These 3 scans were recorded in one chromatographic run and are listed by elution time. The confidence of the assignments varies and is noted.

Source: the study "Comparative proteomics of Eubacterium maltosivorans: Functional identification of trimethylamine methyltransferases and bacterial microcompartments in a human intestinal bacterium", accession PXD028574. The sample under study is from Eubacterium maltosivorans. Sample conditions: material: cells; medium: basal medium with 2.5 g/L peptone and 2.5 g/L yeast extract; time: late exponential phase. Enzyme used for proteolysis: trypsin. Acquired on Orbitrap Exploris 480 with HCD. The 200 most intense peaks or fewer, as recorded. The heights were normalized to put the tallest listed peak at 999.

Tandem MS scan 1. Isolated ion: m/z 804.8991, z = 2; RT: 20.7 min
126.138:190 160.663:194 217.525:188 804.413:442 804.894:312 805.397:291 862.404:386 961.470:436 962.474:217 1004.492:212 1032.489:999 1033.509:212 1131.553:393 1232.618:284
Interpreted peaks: y8+ at 862.404 | y9+ +V at 961.470 | y10+ +A at 1032.489 | y11+ +V at 1131.553 | y12+ +T at 1232.618 | y9+ iso1 at 962.474
Possible peptides:
  TFQTVAVETGEDGVR - 90%

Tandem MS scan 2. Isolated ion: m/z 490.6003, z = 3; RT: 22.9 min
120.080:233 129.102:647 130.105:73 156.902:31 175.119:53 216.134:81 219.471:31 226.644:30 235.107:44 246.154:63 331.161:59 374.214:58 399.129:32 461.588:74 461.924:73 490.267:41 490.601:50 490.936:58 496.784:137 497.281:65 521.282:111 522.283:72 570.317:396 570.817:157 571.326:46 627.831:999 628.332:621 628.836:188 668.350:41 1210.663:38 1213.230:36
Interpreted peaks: y1+ +R at 175.119 | y8++ at 496.784 | y9++ +F at 570.317 | y10++ +D at 627.831 | y11+++ +K at 461.588 | b2+ +SK at 216.134 | b3+ +D at 331.161 | p+++ at 490.601 | immonium F at 120.080 | y11+++ iso1 at 461.924 | p+++ iso1 at 490.936 | y8++ iso1 at 497.281 | y9++ iso1 at 570.817 | y10++ iso1 at 628.332 | y10++ iso2 at 628.836
Possible peptides:
  SKDFYSAILNRR - 90%

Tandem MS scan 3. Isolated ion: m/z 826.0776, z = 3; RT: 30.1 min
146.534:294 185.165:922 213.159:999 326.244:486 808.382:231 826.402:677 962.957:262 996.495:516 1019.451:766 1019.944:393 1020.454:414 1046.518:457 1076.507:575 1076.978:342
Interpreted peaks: y19++ at 1019.451 | b2+ +VI at 213.159 | b3+ +I at 326.244 | a2+ at 185.165 | y19++ iso1 at 1019.944 | y19++ iso2 at 1020.454
Possible peptides:
  VIILNYANTDMVGHTGVMEAAEK - 60%